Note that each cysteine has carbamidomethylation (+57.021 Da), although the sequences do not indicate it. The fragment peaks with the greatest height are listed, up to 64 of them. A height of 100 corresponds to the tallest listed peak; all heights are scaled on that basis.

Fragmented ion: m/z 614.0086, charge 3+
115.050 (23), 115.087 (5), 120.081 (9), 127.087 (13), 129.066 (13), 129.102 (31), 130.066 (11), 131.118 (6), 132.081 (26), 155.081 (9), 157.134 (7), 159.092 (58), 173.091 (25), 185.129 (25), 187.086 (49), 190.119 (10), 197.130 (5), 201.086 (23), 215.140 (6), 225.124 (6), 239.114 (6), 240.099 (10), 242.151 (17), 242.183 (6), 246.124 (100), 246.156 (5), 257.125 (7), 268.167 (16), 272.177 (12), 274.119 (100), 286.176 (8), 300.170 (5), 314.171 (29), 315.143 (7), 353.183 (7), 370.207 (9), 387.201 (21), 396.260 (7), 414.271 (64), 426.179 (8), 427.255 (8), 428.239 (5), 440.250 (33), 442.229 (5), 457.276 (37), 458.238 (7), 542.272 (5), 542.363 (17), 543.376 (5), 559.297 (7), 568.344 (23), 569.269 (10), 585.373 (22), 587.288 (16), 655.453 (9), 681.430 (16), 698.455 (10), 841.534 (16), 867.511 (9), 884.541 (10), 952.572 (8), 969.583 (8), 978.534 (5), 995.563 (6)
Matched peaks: 414.271 y4; 585.373 y5; 698.455 y6; 884.541 y7; 274.119 b2; 387.201 b3; 458.238 b4; 587.288 b5; 129.102 y1-H2O; 396.260 y4-H2O; 568.344 y5-NH3; 681.430 y6-NH3; 867.511 y7-NH3; 995.563 y8-NH3; 569.269 b5-H2O; 246.124 a2; 127.087 int PG-CO; 155.081 int PG; 157.134 int LA-CO; 173.091 int AE-CO; 185.129 int LA; 201.086 int AE; 242.151 int LQ; 257.125 int QQ; 268.167 int PGL; 272.177 int WL-CO; 300.170 int WL; 314.171 int LAE; 315.143 int QW; 370.207 int LQQ; 427.255 int LAEL; 442.229 int AELQ; 159.092 immonium W
Best match: SWLAELQQWLK(+43.01)PGLK
Confidence: 0.55
Competing matches: SWLAELQQWLKPGLK(+43.01) (0.35)
These differ only in where the modification sits.
Source protein: Monocyte differentiation antigen CD14 (CD14, P08571)
Position in protein: 159-173
Organism: Homo sapiens
Observed mass: 1839.004 Da

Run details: In terms of species, the sample is from Homo sapiens. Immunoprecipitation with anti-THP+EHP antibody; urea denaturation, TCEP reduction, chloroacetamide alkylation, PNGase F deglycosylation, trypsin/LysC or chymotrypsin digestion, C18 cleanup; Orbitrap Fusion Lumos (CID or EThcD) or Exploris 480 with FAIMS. Sample conditions: material: urine; method: Orbitrap Exploris 480, FAIMS 3 compensation voltages, 180 min gradient. The digestion used trypsin. Frag. method: HCD.